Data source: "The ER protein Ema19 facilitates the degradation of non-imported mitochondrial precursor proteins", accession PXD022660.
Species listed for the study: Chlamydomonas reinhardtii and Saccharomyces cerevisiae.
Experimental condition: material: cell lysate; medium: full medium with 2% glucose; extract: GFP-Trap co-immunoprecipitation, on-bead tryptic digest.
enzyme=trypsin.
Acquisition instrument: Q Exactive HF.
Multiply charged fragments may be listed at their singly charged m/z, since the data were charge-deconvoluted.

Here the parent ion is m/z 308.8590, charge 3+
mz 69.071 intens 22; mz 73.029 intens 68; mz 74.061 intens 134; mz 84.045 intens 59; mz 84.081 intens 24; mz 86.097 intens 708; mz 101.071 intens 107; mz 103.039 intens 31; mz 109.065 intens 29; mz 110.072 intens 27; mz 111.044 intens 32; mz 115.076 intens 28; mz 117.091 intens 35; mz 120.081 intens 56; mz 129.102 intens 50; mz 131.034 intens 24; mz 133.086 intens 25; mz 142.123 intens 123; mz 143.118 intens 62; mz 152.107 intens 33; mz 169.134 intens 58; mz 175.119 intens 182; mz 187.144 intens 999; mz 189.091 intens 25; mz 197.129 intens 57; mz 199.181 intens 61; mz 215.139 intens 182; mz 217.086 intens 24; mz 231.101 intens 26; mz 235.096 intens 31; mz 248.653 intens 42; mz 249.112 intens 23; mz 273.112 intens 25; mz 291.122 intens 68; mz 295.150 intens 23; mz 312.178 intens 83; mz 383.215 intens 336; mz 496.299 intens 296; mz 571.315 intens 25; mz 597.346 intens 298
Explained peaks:
a1	74.061
immonium L/I	86.097
immonium H	110.072
y1	175.119
a2	187.144
b2-H2O	197.129
b2	215.139
y4^2	248.653
y2-NH3	295.150
y2	312.178
y3	383.215
y4	496.299
y5	597.346
Best match: TILTIAHR
How sure: 95%
Not ruled out: none
Elemental formula: C41H73N13O11
Calculated monoisotopic mass: 923.5553 Da
Error: -0.1 ppm
Intensity explained: 74%
Backbone bonds with an ion: 6 of 7
Observed mass: 923.555 Da
Residues the ladder does not order: T1-I2